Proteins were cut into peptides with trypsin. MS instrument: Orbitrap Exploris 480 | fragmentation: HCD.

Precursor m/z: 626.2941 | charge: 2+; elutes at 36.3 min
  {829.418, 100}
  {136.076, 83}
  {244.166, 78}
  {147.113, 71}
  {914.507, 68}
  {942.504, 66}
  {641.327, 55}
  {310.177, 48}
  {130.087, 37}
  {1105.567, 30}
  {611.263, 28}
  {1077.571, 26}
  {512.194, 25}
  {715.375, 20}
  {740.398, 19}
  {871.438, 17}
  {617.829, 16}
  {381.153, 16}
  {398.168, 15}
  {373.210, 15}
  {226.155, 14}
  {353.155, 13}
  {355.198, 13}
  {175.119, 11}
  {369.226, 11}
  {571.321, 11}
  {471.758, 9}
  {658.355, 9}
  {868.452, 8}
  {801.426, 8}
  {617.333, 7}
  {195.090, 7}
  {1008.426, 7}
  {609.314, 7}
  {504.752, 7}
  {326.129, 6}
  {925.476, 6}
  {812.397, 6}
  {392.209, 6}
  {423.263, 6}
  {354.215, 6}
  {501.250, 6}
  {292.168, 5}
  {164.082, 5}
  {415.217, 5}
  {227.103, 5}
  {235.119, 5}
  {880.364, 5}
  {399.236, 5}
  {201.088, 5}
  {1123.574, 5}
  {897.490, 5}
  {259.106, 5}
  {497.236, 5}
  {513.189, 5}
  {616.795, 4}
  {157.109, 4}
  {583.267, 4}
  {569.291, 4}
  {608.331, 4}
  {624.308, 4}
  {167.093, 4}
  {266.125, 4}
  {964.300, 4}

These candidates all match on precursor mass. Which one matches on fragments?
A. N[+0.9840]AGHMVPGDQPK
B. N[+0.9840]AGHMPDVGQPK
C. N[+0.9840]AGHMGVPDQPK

Best fit: A
Matched b and y ions per candidate: 11 for A, 9 for B and 9 for C.

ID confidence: 0.95
Assignments: y1-NH3 (130.087) | y1 (147.113) | y2-H2O (226.155) | y2 (244.166) | internal AGH (266.125) | internal GHM (326.129) | y3-H2O (354.215) | y3-NH3 (355.198) | b4 (381.153) | internal PGDQ (398.168) | y9 2+ (504.752) | b5 (512.194) | a6 (583.267) | b6 (611.263) | y6 (641.327) | y7 (740.398) | y8 (871.438) | b9 (880.364) | b10 (1008.426)